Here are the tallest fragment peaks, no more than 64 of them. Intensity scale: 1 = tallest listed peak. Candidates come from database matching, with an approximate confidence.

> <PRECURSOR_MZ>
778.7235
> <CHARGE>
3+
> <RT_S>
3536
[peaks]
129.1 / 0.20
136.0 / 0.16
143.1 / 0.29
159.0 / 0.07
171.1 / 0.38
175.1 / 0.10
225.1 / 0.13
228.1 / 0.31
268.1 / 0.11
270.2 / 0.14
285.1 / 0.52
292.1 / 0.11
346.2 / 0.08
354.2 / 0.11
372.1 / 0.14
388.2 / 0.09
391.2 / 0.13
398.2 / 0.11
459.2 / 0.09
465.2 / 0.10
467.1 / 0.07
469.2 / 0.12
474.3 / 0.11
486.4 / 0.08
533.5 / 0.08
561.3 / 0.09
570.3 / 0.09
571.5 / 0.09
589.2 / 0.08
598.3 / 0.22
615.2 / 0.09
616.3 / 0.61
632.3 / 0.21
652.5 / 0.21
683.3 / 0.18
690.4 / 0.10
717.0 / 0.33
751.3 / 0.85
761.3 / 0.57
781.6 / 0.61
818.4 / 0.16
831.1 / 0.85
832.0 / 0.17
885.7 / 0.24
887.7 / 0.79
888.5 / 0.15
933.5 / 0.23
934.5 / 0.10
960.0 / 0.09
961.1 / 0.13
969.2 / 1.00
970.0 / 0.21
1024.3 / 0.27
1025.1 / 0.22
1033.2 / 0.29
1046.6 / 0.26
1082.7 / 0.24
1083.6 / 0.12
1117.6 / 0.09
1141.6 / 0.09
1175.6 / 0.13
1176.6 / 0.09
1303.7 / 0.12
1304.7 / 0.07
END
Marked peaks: 175.1 y1 | 346.2 y3 | 474.3 y4 | 589.2 y5 | 690.4 y6 | 818.4 y7 | 933.5 y8 | 467.1 y8 2+ | 1046.6 y9 | 1175.6 y10 | 1303.7 y12 | 652.5 y12 2+ | 717.0 y13 2+ | 781.6 y14 2+ | 831.1 y15 2+ | 887.7 y16 2+ | 969.2 y17 2+ | 1033.2 y18 2+ | 1082.7 y19 2+ | 171.1 b2 | 270.2 b3 | 398.2 b4 | 561.3 b5 | 143.1 a2 | 136.0 immonium Y | 934.5 y8 isotope | 1176.6 y10 isotope | 1304.7 y12 isotope
Possible sequences:
- AVVQYLVEEGAEIDQTDKNGR (secure, 99%)
Chemical formula: C99H160N28O37
Calculated mass: 2333.1499 Da
Error: -0.5 ppm
Matched intensity: 50%
Bond coverage: 17 of 20
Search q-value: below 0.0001
From protein: Protein TANC1 (Tanc1, Q0VGY8)
Protein positions: 1189-1209
Organism: Mus musculus
Precursor neutral mass: 2333.149 Da
Order not fixed by the main ion series: A1-V2, G10-A11, N19-G20

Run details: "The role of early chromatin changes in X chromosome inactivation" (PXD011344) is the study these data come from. The sample material stems from Mus musculus. Recorded for this sample: strain: TX1072 female embryonic stem cell line or derived clone; material: embryonic stem cell nuclear extract; extract: anti-FLAG immunoprecipitation, on-bead digest. The protease used was trypsin. How were the spectra acquired? On Orbitrap Fusion, using HCD. Fragment masses are of low resolution, good to about 0.5 m/z.